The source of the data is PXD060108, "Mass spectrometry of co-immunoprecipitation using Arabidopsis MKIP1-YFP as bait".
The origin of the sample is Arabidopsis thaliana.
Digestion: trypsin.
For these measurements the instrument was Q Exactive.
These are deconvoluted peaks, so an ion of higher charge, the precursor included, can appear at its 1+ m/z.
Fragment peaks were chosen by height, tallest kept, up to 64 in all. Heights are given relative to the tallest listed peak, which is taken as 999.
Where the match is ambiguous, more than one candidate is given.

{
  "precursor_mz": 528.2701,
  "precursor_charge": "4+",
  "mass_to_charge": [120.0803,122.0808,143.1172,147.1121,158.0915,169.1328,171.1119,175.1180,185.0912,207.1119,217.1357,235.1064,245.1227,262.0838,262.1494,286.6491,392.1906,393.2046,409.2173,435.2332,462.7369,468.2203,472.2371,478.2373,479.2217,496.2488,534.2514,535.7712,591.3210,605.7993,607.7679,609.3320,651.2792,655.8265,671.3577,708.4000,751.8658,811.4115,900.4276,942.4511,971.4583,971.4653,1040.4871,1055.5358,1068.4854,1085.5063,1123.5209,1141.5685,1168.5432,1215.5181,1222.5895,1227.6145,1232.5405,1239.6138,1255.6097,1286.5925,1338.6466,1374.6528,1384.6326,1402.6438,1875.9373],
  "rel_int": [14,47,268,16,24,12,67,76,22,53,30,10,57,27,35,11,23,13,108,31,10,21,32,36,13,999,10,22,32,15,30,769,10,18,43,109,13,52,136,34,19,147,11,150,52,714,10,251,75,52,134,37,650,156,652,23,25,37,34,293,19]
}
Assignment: GLPSIHHVNDANM(+15.99)VISFSR
Certainty: near certain
Could also be: none close
Modifications: oxidation on M13
Molecular formula: C91H144N28O28S
Calculated monoisotopic mass: 2109.0426 Da
Backbone bonds with an ion: 10 of 18
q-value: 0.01
Neutral mass: 2109.051 Da
Ions assigned: 175.1180 -> y1 +R, 262.1494 -> y2 +S, 409.2173 -> y3 +F, 496.2488 -> y4 +S, 609.3320 -> y5 +I, 708.4000 -> y6 +V, 171.1119 -> b2 +GL, 535.7712 -> b10 2+, 1141.5685 -> b11 +A, 1255.6097 -> b12 +N, 1402.6438 -> b13 +M(+15.99), 468.2203 -> b13 3+, 158.0915 -> y1-NH3, 245.1227 -> y2-NH3, 392.1906 -> y3-NH3, 478.2373 -> y4-H2O, 479.2217 -> y4-NH3, 591.3210 -> y5-H2O, 1875.9373 -> y17-CH4SO, 1338.6466 -> b13-CH4SO, 1384.6326 -> b13-H2O, 143.1172 -> a2, 1227.6145 -> a12, 1374.6528 -> a13, 185.0912 -> internal PS, 207.1119 -> internal SF-CO, 235.1064 -> internal SF, 262.0838 -> internal NM(+15.99), 435.2332 -> internal PSIH, 671.3577 -> internal PSIHHV, 120.0803 -> F immonium